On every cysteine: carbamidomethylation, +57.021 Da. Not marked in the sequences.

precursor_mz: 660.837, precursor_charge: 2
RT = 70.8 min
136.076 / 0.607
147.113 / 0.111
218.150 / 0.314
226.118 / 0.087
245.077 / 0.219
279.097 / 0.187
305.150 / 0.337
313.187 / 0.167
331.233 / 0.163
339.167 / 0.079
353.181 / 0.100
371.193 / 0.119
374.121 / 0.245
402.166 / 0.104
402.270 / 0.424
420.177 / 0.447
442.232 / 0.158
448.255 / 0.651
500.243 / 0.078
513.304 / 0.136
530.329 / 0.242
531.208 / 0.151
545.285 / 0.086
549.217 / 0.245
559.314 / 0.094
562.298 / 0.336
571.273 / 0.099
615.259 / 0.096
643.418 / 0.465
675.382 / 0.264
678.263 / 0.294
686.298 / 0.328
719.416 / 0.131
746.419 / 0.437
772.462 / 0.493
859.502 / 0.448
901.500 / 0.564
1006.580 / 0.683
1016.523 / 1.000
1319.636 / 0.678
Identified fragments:
m/z 136.076: immonium Y
m/z 147.113: y1
m/z 218.150: y2
m/z 245.077: int. DE
m/z 279.097: int. YD
m/z 305.150: b2
m/z 313.187: int. LQA
m/z 331.233: y3
m/z 353.181: int. ELQ-H2O
m/z 371.193: int. ELQ
m/z 374.121: int. DEE
m/z 402.166: b3-H2O
m/z 402.270: y4
m/z 420.177: b3
m/z 442.232: int. ELQA
m/z 513.304: y5-NH3
m/z 530.329: y5
m/z 531.208: b4-H2O
m/z 549.217: b4
m/z 643.418: y6
m/z 678.263: b5
m/z 772.462: y7
m/z 901.500: y8
m/z 1016.523: y9
Candidate: (fo)-LYDEELQAIAK
P(correct): 85%
PTMs: formylation on the N-terminus
Elemental formula: C59H93N13O21
Calculated monoisotopic mass: 1319.6609 Da
Share of listed intensity explained: 61%
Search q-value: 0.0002

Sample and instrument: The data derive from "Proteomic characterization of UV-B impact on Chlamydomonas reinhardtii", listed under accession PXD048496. organism=Chlamydomonas reinhardtii. Sample conditions: material: cells, membrane-enriched pellet; treatment: UV-B; time: 16 h; medium: High Salt Medium. Enzyme used for proteolysis: trypsin. Which instrument? Q Exactive HF.